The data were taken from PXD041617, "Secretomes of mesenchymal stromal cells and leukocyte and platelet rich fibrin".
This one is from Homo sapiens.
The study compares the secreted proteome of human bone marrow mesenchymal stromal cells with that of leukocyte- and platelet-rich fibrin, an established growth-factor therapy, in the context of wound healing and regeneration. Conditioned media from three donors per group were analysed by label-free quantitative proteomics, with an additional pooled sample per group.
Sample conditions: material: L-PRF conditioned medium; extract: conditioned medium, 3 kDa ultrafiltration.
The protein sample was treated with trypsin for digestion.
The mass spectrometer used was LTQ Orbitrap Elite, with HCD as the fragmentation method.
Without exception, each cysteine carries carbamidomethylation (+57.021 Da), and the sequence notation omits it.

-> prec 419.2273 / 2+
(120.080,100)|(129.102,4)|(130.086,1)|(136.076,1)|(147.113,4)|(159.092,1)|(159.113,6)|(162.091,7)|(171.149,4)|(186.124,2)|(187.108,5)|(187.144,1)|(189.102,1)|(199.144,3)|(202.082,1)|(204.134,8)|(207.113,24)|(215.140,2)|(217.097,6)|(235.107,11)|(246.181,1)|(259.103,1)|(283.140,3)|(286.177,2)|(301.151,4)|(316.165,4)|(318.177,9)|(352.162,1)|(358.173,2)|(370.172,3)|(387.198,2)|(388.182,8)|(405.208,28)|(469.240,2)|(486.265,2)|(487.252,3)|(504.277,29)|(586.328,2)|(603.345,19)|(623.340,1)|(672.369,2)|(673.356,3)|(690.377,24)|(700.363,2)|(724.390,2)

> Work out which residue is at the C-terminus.
Lysine, i.e. K.

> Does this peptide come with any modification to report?
None.

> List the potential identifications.
FSVVSNGK, almost certain, 99%

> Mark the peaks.
120.080 (imm(F)) | 129.102 (y1-H2O) | 130.086 (y1-NH3) | 147.113 (y1) | 171.149 (internal VV-CO) | 186.124 (y2-H2O) | 187.108 (y2-NH3) | 199.144 (internal VV) | 202.082 (internal SN) | 204.134 (y2) | 207.113 (a2) | 217.097 (b2-H2O) | 235.107 (b2) | 259.103 (internal SNG) | 286.177 (internal SVV) | 301.151 (y3-NH3) | 316.165 (b3-H2O) | 318.177 (y3) | 358.173 (internal VSNG) | 387.198 (y4-H2O) | 388.182 (y4-NH3) | 405.208 (y4) | 486.265 (y5-H2O) | 487.252 (y5-NH3) | 504.277 (y5) | 603.345 (y6) | 672.369 (y7-H2O) | 673.356 (y7-NH3) | 690.377 (y7)

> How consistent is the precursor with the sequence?
Theoretical m/z 419.2269; mass error +1.0 ppm.

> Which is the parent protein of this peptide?
Thrombospondin-1 (THBS1, P07996), residues 117 to 124.

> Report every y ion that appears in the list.
y1, y2, y3, y4, y5, y6 and y7.

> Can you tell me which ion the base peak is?
That peak, m/z 120.080, is imm(F): the immonium ion of phenylalanine.